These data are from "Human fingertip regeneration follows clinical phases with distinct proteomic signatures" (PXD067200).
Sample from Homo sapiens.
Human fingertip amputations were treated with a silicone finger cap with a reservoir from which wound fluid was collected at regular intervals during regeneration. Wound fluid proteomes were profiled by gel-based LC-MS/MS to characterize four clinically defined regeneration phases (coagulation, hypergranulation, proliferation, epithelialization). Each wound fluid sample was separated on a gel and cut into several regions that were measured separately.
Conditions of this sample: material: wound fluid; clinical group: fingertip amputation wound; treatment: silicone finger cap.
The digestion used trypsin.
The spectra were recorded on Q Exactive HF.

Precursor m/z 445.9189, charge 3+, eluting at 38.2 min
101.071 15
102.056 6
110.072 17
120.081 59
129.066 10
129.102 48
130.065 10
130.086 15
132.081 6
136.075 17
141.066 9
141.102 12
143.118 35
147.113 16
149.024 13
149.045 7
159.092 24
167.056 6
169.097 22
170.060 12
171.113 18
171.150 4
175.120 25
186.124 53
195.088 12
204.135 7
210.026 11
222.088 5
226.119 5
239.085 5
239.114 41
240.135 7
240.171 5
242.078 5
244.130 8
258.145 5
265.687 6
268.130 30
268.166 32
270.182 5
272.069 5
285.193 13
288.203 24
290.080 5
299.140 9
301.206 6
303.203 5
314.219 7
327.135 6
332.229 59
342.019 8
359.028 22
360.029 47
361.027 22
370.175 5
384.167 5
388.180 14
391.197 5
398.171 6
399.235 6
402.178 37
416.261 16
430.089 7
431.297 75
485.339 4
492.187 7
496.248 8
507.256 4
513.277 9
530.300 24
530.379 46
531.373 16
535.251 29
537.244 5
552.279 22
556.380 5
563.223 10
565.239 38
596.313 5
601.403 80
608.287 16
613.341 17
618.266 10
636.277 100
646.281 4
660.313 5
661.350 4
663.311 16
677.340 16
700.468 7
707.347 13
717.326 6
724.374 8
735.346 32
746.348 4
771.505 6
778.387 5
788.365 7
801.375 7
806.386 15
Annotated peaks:
ion	m/z
b5	636.277
y5	601.403
y3	431.297
y2	332.229
y1-18	129.102
b2	239.114
b4	565.239
b3	402.178
b6	735.346
Imm-H	110.072
Imm-Y	136.075
a5	608.287
y1	147.113
b7	806.386
y1-17	130.086
a6	707.347
b5-18	618.266
y2-18	314.219
y6	700.468
y5^2+	301.206
internal-YYA	398.171
y7	771.505
y4^2+	265.687
internal-VAV	270.182
a4	537.244
b3-18	384.167
a7	778.387
Candidate: THYYAVAVVK[+57.0215]K
Estimated probability: 75%
Competing matches: something else - 25%
Neutral mass: 1334.735 Da